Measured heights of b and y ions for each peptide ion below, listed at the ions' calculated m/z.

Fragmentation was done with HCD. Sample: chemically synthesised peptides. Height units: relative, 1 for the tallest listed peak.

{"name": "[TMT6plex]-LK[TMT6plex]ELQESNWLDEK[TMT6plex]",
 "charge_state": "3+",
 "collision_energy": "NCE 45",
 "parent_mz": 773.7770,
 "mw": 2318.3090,
 "mz": [343.254, 350.760, 376.276, 415.281, 471.823, 505.318, 535.852, 600.374, 620.345, 643.890, 700.911, 733.429, 829.555, 919.509, 942.639, 1033.552, 1070.697, 1120.584, 1199.740, 1249.626, 1286.772, 1400.815],
 "ab": [0.340, 0.160, 0.760, 0.900, 0.320, 1.000, 0.520, 0.570, 0.680, 0.250, 0.260, 0.440, 0.380, 0.130, 0.140, 0.040, 0.150, 0.050, 0.110, 0.020, 0.040, 0.090],
 "ion": ["b1", "b2++", "y1", "b3++", "b4++", "y2", "b5++", "b6++", "y3", "b7++", "b8++", "y4", "b3", "y5", "b4", "y6", "b5", "y7", "b6", "y8", "b7", "b8"]}

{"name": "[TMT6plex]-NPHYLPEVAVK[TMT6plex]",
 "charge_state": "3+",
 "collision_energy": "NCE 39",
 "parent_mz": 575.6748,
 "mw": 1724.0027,
 "mz": [289.666, 344.213, 371.198, 376.276, 427.740, 436.276, 441.266, 475.344, 476.266, 540.787, 546.381, 578.325, 645.450, 741.388, 774.492, 854.472, 871.545, 984.629],
 "ab": [1.000, 0.390, 0.540, 0.590, 0.140, 0.040, 0.200, 0.400, 0.010, 0.050, 0.550, 0.760, 0.310, 0.250, 0.130, 0.110, 0.300, 0.010],
 "ion": ["b3++", "b1", "b4++", "y1", "b5++", "y6++", "b2", "y2", "b6++", "b7++", "y3", "b3", "y4", "b4", "y5", "b5", "y6", "y7"]}

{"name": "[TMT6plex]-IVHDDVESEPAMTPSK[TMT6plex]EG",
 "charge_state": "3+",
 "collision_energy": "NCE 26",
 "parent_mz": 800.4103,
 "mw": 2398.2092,
 "mz": [343.254, 347.708, 373.716, 405.221, 424.240, 442.323, 454.756, 519.277, 562.340, 562.793, 573.805, 579.382, 627.314, 638.326, 649.372, 675.841, 694.409, 711.359, 746.425, 776.879, 809.435, 827.403, 847.472, 908.504, 978.513, 1037.547, 1049.550, 1124.578, 1146.603, 1253.621, 1275.645, 1362.677, 1421.711, 1552.751],
 "ab": [0.020, 0.010, 0.200, 0.180, 0.080, 0.020, 0.180, 0.430, 0.020, 0.230, 0.570, 0.020, 0.630, 0.020, 0.070, 0.280, 0.050, 0.510, 1.000, 0.140, 0.070, 0.170, 0.330, 0.080, 0.160, 0.080, 0.060, 0.050, 0.460, 0.390, 0.020, 0.040, 0.030, 0.020],
 "ion": ["b1", "b4++", "y5++", "b5++", "y6++", "b2", "b6++", "b7++", "y3", "b8++", "y9++", "b3", "b9++", "y10++", "y4", "b10++", "b4", "b11++", "y5", "b12++", "b5", "b13++", "y6", "b6", "y7", "b7", "y8", "b8", "y9", "b9", "y10", "y11", "b11", "b12"]}

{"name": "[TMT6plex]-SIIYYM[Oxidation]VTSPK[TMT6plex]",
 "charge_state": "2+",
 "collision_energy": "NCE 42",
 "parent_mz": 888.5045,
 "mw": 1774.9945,
 "mz": [317.202, 376.276, 430.286, 473.328, 543.370, 560.361, 661.408, 706.434, 760.477, 869.497],
 "ab": [1.000, 0.240, 0.840, 0.700, 0.530, 0.180, 0.100, 0.240, 0.030, 0.100],
 "ion": ["b1", "y1", "b2", "y2", "b3", "y3", "y4", "b4", "y5", "b5"]}

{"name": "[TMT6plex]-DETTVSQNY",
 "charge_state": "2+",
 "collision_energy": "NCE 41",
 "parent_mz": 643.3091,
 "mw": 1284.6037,
 "mz": [182.081, 296.124, 345.197, 474.240, 575.287, 676.335, 775.404, 862.436, 990.494],
 "ab": [0.090, 0.040, 0.170, 0.270, 0.440, 1.000, 0.260, 0.120, 0.030],
 "ion": ["y1", "y2", "b1", "b2", "b3", "b4", "b5", "b6", "b7"]}

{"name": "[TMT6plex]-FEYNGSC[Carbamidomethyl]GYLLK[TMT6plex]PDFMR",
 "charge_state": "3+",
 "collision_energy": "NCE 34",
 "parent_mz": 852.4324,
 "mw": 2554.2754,
 "mz": [175.119, 377.239, 453.228, 506.281, 511.786, 568.328, 624.870, 665.308, 669.345, 706.402, 734.913, 783.387, 814.928, 840.409, 858.444, 886.955, 927.441, 943.976, 945.995, 1022.565, 1025.508, 1052.035, 1090.029, 1125.569, 1135.650, 1144.493, 1191.089, 1248.734, 1307.556, 1420.641, 1468.818],
 "ab": [0.320, 0.160, 1.000, 0.250, 0.100, 0.110, 0.080, 0.580, 0.120, 0.040, 0.050, 0.130, 0.040, 0.110, 0.040, 0.100, 0.100, 0.070, 0.660, 0.140, 0.180, 0.520, 0.130, 0.060, 0.160, 0.140, 0.200, 0.090, 0.110, 0.050, 0.040],
 "ion": ["y1", "b1", "y3", "b2", "y6++", "y7++", "y8++", "y5", "b3", "y9++", "y10++", "b4", "y11++", "b5", "y12++", "y13++", "b6", "y14++", "b12++", "y6", "y15++", "b14++", "y16++", "b15++", "y7", "b8", "b16++", "y8", "b9", "b10", "y10"]}

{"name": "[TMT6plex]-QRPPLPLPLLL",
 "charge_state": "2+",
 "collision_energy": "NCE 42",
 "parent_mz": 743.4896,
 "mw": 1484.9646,
 "mz": [132.102, 245.186, 358.229, 358.270, 411.263, 455.323, 459.790, 514.330, 516.332, 564.858, 611.383, 621.400, 665.460, 677.942, 708.435, 821.519, 918.572, 972.649, 1031.656, 1128.750, 1241.793],
 "ab": [0.030, 0.300, 0.140, 0.010, 0.560, 0.150, 1.000, 0.320, 0.860, 0.980, 0.020, 0.590, 0.020, 0.100, 0.010, 0.300, 0.070, 0.060, 0.400, 0.040, 0.060],
 "ion": ["y1", "y2", "b1", "y3", "b5++", "y4", "b6++", "b2", "b7++", "b8++", "b3", "b9++", "y6", "b10++", "b4", "b5", "b6", "y9", "b7", "y10", "b9"]}

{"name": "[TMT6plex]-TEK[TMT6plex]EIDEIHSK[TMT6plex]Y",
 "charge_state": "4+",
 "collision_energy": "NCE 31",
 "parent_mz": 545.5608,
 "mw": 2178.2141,
 "mz": [382.219, 409.263, 438.761, 473.784, 503.282, 518.624, 530.326, 539.339, 547.635, 587.840, 617.337, 626.371, 652.361, 708.903, 763.430, 777.432, 1303.715],
 "ab": [0.240, 0.010, 0.090, 0.070, 0.030, 0.070, 0.050, 0.140, 0.080, 0.400, 0.020, 0.540, 1.000, 0.560, 0.150, 0.010, 0.010],
 "ion": ["y4++", "b3++", "y5++", "b4++", "y6++", "b9+++", "b5++", "y2", "b10+++", "b6++", "y8++", "y3", "b7++", "b8++", "y4", "b9++", "b7"]}